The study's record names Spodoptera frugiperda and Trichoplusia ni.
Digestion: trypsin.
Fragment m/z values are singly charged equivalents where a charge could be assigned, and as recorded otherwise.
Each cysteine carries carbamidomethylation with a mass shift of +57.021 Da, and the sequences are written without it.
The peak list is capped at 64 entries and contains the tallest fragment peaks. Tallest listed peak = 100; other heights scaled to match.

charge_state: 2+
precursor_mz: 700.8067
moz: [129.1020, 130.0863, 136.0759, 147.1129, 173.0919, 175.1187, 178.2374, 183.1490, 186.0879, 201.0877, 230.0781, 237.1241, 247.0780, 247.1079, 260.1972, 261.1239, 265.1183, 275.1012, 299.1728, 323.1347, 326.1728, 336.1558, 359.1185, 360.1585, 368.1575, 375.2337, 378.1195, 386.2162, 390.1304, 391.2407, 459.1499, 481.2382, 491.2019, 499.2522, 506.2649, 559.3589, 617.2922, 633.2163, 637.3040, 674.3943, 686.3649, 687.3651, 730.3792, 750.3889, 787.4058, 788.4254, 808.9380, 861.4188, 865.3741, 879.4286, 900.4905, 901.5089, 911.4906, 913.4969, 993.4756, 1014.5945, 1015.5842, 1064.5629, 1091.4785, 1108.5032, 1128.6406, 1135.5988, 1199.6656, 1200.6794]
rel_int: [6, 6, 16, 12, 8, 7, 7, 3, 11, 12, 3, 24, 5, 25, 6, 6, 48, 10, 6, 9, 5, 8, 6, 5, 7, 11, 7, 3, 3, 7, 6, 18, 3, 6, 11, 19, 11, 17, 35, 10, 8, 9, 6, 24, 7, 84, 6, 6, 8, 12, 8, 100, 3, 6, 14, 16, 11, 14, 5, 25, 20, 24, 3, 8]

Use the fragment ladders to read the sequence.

Precursor record: m/z 700.8067 | charge 2+ | neutral mass 1399.599 Da.

y ions in order from the C-terminus, measured from water plus a proton (19.018):
y1 147.1129: +128.0951 = K
y2 260.1972: +113.0843 = L/I
y3 391.2407: +131.0435 = M
y4 506.2649: +115.0242 = D
y5 637.3040: +131.0391 = M
y6 750.3889: +113.0849 = L/I
y7 879.4286: +129.0397 = E
y8 993.4756: +114.0470 = N
y9 1108.5032: +115.0276 = D
From the last y ion up to MH+: 292.10 = maybe E + Y; order not shown

These steps get as far as <292.10>DNELMDMLK, leaving the gaps open. Each L may be isoleucine.

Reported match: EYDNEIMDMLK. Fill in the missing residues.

EY accounts for the 292.10 gap (calc. 292.106).
The whole peptide comes to 1399.600 Da, against 1399.599 measured.

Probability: 0.99
What each peak is:
| m/z | ion |
|---|---|
| 129.1020 | y1-H2O |
| 130.0863 | y1-NH3 |
| 136.0759 | immonium Y |
| 147.1129 | y1 |
| 260.1972 | y2 |
| 265.1183 | a2 |
| 275.1012 | b2-H2O |
| 359.1185 | int. DNE |
| 360.1585 | int. IMD |
| 390.1304 | b3-H2O |
| 391.2407 | y3 |
| 491.2019 | int. IMDM |
| 506.2649 | y4 |
| 633.2163 | b5-H2O |
| 637.3040 | y5 |
| 750.3889 | y6 |
| 861.4188 | y7-H2O |
| 879.4286 | y7 |
| 993.4756 | y8 |
| 1091.4785 | y9-NH3 |
| 1108.5032 | y9 |